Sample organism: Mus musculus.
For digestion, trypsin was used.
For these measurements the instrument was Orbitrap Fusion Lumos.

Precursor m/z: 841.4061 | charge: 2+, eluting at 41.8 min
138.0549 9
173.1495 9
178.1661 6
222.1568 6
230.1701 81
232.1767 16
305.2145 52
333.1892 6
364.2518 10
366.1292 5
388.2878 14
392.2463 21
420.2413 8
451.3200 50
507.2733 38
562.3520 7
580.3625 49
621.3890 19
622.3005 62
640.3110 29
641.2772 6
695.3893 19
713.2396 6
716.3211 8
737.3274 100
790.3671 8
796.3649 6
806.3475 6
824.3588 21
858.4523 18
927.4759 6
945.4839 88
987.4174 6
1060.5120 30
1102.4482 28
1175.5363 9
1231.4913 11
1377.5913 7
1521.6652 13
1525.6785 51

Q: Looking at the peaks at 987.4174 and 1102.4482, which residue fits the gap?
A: A difference of 115.0308 is observed; it matches aspartate (D), residue mass 115.0269.

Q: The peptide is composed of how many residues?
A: Number of residues: 9.

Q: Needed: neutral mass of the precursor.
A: Take the m/z, subtract 1.00728, multiply what remains by 2, and you get 1680.798 Da.

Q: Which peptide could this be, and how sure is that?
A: (+304.21)-SDDN(+0.98)SYDEK(+304.21)
Confidence: 99%

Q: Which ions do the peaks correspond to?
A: 305.21 [tag ion], 364.25 [a1], 366.13 [internal N(+0.98)SY], 392.25 [b1], 451.32 [y1], 507.27 [b2], 562.35 [y2-H2O], 580.36 [y2], 622.30 [b3], 695.39 [y3], 737.33 [b4], 796.36 [a5], 806.35 [b5-H2O], 824.36 [b5], 858.45 [y4], 927.48 [y5-H2O], 945.48 [y5], 987.42 [b6], 1060.51 [y6], 1102.45 [b7], 1175.54 [y7], 1231.49 [b8]

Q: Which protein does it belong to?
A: Serine--tRNA ligase, cytoplasmic (Sars1, P26638), residues 258 to 266.